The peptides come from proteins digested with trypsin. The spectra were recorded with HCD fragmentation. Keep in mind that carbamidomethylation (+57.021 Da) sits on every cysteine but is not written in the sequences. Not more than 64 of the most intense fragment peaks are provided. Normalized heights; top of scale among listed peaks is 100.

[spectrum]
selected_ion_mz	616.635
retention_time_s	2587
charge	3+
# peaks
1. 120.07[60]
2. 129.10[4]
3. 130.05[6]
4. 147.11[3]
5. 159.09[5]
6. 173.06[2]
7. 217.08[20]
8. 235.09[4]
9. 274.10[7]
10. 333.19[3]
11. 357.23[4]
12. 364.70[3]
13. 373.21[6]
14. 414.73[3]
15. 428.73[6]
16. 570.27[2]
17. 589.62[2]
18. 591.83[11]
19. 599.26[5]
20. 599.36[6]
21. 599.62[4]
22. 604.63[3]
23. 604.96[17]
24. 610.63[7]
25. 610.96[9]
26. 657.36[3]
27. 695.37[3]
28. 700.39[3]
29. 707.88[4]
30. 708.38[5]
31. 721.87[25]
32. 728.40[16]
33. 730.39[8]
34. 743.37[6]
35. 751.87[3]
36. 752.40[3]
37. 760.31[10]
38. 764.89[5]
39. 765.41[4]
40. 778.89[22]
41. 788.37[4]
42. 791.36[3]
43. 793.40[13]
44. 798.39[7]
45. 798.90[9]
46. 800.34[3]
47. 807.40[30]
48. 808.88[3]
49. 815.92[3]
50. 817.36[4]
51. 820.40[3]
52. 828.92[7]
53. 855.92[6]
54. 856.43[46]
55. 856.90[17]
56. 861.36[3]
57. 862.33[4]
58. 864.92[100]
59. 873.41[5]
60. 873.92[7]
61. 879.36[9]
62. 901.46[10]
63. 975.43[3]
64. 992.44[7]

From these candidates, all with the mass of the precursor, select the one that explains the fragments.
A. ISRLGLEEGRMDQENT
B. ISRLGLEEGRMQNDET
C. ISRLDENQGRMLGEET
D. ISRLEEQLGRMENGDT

The answer is D. The b and y ions that match come to 4 for A, 3 for B, 3 for C and 14 for D.

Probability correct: 99%
Labelled peaks: 120.07 is y1 | 235.09 is y2 | 879.36 is y8 | 992.44 is y9 | 357.23 is b3 | 728.40 is b6 | 364.70 is b6^2+ | 428.73 is b7^2+ | 591.83 is b10^2+ | 657.36 is b11^2+ | 721.87 is b12^2+ | 778.89 is b13^2+ | 807.40 is b14^2+ | 864.92 is b15^2+ | 217.08 is y2-H2O | 274.10 is y3-H2O | 861.36 is y8-H2O | 862.33 is y8-NH3 | 975.43 is y9-NH3 | 798.39 is b14-H2O^2+ | 798.90 is b14-NH3^2+ | 855.92 is b15-H2O^2+ | 610.63 is parent-H2O^3+ | 610.96 is parent-NH3^3+ | 173.06 is internal-GD